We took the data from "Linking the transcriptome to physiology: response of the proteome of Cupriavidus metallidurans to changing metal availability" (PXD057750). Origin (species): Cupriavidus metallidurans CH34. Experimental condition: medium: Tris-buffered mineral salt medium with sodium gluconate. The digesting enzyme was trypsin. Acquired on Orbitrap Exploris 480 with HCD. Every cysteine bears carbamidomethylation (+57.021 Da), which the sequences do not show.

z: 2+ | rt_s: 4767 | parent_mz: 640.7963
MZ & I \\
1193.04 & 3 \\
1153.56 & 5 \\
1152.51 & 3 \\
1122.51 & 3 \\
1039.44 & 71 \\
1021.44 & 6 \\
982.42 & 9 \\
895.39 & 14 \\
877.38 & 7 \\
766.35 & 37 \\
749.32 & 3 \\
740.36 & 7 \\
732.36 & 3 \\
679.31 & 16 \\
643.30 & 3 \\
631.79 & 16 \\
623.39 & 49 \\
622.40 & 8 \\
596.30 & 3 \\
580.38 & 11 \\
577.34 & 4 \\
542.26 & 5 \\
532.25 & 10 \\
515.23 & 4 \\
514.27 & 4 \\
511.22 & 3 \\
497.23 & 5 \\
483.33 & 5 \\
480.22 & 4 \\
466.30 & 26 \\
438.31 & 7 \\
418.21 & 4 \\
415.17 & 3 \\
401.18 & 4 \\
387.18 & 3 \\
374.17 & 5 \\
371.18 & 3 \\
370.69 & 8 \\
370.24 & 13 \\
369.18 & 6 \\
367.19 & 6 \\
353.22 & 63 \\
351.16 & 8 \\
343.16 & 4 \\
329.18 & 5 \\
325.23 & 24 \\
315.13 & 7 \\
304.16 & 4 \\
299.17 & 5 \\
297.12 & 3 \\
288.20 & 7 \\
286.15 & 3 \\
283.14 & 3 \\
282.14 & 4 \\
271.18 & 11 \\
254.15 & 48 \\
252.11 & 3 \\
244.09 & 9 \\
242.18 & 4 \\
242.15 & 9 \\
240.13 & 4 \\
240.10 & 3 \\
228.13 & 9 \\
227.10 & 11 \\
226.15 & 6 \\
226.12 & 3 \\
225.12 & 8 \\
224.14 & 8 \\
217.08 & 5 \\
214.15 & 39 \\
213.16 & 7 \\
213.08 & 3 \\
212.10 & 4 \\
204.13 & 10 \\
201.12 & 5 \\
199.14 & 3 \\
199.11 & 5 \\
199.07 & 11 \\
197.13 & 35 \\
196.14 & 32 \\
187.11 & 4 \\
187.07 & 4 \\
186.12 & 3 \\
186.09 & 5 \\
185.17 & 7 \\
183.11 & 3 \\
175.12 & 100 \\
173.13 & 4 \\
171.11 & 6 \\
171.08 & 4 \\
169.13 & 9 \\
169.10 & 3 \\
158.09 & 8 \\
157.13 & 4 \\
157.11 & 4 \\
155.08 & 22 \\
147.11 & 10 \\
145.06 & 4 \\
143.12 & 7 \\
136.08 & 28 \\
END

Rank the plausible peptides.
{"QIGSESFNNER": "99%"}

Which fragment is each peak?
175.12: y_1; 304.16: y_2; 418.21: y_3; 532.25: y_4; 679.31: y_5; 766.35: y_6; 895.39: y_7; 982.42: y_8; 1039.44: y_9; 1152.51: y_10; 242.15: b_2; 299.17: b_3; 157.11: y_1-H2O; 158.09: y_1-NH3; 401.18: y_3-NH3; 515.23: y_4-NH3; 749.32: y_6-NH3; 877.38: y_7-H2O; 1021.44: y_9-H2O; 511.22: y_9-H2O(2+); 224.14: b_2-H2O; 225.12: b_2-NH3; 282.14: b_3-NH3; 497.23: b_5-H2O; 214.15: a_2; 271.18: a_3; 631.79: parent-H2O(2+)